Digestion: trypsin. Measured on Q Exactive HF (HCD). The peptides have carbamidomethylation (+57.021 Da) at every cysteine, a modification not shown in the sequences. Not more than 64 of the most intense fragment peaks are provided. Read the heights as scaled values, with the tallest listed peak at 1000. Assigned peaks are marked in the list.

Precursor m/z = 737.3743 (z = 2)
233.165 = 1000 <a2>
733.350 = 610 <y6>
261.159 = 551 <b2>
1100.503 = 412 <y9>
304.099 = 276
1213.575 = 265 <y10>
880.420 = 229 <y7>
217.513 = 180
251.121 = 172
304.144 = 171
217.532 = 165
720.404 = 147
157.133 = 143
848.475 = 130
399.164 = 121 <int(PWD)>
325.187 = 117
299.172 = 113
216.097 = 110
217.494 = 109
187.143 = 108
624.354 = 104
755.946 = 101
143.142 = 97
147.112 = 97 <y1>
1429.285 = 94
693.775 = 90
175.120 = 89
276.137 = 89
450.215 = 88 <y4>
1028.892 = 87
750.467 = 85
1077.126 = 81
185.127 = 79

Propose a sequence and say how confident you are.
FLLGYFPWDSTK (prob. 99%)

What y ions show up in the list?
y1, y4, y6, y7, y9 and y10.

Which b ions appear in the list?
b2.

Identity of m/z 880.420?
The ion y7 accounts for m/z 880.420: the last 7 residues (FPWDSTK), charge 1+.